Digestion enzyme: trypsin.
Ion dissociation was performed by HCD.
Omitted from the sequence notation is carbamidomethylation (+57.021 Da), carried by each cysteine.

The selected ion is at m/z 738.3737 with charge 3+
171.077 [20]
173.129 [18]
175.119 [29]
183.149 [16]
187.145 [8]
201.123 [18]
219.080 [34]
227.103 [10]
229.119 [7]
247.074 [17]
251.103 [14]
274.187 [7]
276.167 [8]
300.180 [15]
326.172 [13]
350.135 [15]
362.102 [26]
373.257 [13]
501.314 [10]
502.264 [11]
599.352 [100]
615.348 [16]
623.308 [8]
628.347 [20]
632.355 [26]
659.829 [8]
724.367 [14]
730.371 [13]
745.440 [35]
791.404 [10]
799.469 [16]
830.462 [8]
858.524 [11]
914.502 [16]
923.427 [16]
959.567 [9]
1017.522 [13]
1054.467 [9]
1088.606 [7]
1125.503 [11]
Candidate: LVTGHNADDMAETLLMNVLR [strong, 90%]
Mods: none
Elemental formula: C93H157N27O31S2
Theoretical neutral mass: 2212.0980 Da
Error: +0.6 ppm
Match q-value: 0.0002
Precursor neutral mass: 2212.099 Da
Assignments:
y1 175.119
int DDM 362.102
y4 501.314
y5 632.355
y6 745.440
y7 858.524
b9 923.427
y8 959.567
b10 1054.467
y9 1088.606
b11 1125.503